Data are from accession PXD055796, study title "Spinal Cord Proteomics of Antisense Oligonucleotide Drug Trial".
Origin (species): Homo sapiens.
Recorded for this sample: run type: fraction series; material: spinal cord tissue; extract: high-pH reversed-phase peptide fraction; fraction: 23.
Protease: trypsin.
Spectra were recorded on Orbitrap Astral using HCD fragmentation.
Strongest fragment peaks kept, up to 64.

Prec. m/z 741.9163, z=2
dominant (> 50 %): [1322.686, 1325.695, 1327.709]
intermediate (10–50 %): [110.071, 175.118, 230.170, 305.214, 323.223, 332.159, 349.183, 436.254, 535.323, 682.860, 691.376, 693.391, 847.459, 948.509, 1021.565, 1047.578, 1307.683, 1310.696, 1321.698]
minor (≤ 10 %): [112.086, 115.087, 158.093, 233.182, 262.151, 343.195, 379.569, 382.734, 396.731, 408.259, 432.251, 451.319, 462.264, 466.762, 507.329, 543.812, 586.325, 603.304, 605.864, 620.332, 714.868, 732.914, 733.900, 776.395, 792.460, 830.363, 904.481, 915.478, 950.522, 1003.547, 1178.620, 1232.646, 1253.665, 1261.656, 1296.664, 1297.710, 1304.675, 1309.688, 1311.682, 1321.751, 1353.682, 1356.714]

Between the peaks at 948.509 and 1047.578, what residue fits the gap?
The gap comes to 99.069. The residue that fits is valine (V), residue mass 99.068.

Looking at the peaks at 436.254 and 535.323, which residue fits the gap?
Peak-to-peak difference 99.069; matches valine (V), residue mass 99.068.

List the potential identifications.
#1 (+304.21)-MVTGVASALSSR, probability 99%

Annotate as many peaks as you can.
| m/z | ion |
|---|---|
| 175.118 | y1+ |
| 436.254 | b1+ |
| 1047.578 | y11+ |
| 948.509 | y10+ |
| 693.391 | b4+ |
| 691.376 | y7+ |
| 305.214 | intact tag |
| 1021.565 | b8+ |
| 535.323 | b2+ |
| 847.459 | y9+ |
| 349.183 | y3+ |
| 332.159 | y3-NH3+ |
| 950.522 | b7+ |
| 408.259 | a1+ |
| 158.093 | y1-NH3+ |
| 507.329 | a2+ |
| 792.460 | b5+ |
| 343.195 | int ASAL |
| 732.914 | parent-H2O++ |
| 603.304 | y6-NH3+ |
| 620.332 | y6+ |
| 262.151 | y2+ |
| 462.264 | y4+ |
| 1003.547 | b8-H2O+ |
| 112.086 | Imm-R-NH3 |

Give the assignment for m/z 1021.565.
m/z 1021.565 represents b8+, namely the first 8 residues (MVTGVASA), charge 1+.

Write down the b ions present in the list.
b1, b2, b4, b5, b7 and b8.